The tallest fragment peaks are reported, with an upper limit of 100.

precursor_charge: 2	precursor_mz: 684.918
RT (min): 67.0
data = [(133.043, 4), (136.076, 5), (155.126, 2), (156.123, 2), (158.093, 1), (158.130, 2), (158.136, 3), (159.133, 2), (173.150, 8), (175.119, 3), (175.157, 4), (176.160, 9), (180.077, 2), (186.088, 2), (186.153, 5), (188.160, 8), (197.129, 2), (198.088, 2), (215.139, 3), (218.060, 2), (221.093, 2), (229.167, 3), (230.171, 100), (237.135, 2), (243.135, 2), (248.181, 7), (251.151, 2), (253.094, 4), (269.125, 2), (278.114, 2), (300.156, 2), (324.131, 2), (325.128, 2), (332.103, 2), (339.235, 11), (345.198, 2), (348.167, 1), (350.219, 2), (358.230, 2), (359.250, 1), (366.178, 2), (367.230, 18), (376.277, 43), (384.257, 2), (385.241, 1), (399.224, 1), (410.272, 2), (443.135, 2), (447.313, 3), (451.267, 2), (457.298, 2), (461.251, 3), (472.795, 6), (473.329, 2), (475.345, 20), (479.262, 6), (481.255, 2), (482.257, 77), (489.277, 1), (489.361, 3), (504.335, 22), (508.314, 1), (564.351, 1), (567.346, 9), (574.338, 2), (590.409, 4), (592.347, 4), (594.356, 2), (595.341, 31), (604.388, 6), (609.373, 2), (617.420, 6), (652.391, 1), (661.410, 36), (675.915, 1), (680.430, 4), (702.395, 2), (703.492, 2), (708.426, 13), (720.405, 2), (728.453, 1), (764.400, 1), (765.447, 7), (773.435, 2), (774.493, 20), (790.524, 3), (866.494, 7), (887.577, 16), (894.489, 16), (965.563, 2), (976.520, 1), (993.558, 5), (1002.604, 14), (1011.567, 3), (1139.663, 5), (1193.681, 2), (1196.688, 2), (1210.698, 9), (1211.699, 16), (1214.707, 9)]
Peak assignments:
376.277  y1 +K[TMT6plex]
475.345  y2 +V
604.388  y3 +E
661.410  y4 +G
774.493  y5 +I
887.577  y6 +I
1002.604  y7 +D
367.230  b1 +[TMT6plex]-H
482.257  b2 +D
595.341  b3 +I
708.426  b4 +I
765.447  b5 +G
894.489  b6 +E
993.558  b7 +V
359.250  y1-NH3
339.235  a1
567.346  a3
680.430  a4
866.494  a6
965.563  a7
675.915  precursor-H2O(2+)
300.156  int IGE
399.224  int DIIG
230.171  tag ion
Peptide candidates:
1) [TMT6plex]-HDIIGEVK[TMT6plex] - almost certain, 99%
Modifications: a TMT 6/10/11-plex tag on the N-terminus and a TMT 6/10/11-plex tag on K8
Neutral mass: 1367.821 Da
Residues the ladder does not order: none

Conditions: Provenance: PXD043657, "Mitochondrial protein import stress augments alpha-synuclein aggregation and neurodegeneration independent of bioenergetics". Sample origin: Mus musculus. Conditions of this sample: material: spinal cord, Triton X-100 insoluble fraction; extract: 0.5% Triton X-100 insoluble fraction. The digestion used trypsin. MS instrument: Orbitrap Fusion Lumos.